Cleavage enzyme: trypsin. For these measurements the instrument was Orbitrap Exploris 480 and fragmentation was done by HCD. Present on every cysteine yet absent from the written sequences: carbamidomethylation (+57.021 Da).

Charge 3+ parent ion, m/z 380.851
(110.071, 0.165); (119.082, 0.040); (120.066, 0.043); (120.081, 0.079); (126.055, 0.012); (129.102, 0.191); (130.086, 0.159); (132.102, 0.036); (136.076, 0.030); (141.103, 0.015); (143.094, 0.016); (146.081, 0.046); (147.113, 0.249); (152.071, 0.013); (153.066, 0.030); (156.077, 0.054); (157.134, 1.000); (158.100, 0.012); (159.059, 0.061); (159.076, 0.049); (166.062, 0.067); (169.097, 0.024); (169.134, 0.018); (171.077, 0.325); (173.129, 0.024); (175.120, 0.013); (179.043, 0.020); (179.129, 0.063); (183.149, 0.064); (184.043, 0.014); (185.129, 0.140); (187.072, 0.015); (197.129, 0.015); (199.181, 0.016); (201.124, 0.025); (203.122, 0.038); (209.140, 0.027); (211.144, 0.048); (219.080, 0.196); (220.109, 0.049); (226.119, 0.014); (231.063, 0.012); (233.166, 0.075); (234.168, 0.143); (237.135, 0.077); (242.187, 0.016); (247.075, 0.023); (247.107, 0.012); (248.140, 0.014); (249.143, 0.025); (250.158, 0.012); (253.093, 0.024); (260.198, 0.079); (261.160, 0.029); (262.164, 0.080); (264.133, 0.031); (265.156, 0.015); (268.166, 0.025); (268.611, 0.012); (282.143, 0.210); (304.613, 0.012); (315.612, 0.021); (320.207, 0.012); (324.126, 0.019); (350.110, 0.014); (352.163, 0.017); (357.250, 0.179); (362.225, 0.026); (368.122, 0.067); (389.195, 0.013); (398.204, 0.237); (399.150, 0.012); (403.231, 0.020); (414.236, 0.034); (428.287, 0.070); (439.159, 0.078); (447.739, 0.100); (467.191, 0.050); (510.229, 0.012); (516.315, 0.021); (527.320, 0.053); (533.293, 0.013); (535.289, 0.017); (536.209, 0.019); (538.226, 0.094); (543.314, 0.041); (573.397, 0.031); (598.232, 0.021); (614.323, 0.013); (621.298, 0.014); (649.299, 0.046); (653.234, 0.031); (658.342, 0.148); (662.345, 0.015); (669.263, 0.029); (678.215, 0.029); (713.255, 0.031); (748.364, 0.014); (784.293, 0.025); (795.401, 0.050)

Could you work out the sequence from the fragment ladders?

The 3+ precursor ion, m/z 380.851, has neutral mass 1139.531 Da.

From the C-terminus, the y series, with water plus one proton (19.018) as its origin:
y1 147.113: +128.095 = K
y2 260.198: +113.085 = L/I
y3 357.250: +97.052 = P
y4 428.287: +71.037 = A
y5 543.314: +115.027 = D
y6 658.342: +115.028 = D
y7 795.401: +137.059 = H
Delta (MH+ - last y): 345.14 = a gap that this step does not resolve

The b-ion series, read from the N-terminus, with a start of 1.007 (one proton):
b2 247.075: +246.068 = a gap consistent with D + M
b? 598.232: +351.157 = a gap that this step does not resolve
b? 713.255: +115.023 = D
b? 784.293: +71.038 = A
Delta (MH+ - H2O - last b): 338.23 = a gap that this step does not resolve

Joining the ladders at b 247.075 and y 795.401: 99.07 = V

Sequence with mass gaps: [246.068]VHDDAPLK. L is written for L/I.

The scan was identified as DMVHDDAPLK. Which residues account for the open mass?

DM weighs 246.067, for the gap of 246.068.
Total: 1139.528 Da calculated, 1139.531 Da from the precursor.

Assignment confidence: almost certain
Labelled peaks: y1 at 147.11; y2 at 260.20; y3 at 357.25; y3(2+) at 179.13; y4 at 428.29; y5 at 543.31; y6 at 658.34; y7 at 795.40; y7(2+) at 398.20; y8(2+) at 447.74; b2 at 247.08; b5 at 598.23; b6 at 713.26; b7 at 784.29; y1-H2O at 129.10; y1-NH3 at 130.09; y2-H2O at 242.19; y7-H2O(2+) at 389.20; a2 at 219.08; int. VHD at 352.16; int. HDD at 368.12; int. DDAP at 399.15; int. HDDA at 439.16; int. VHDD at 467.19; imm(H) at 110.07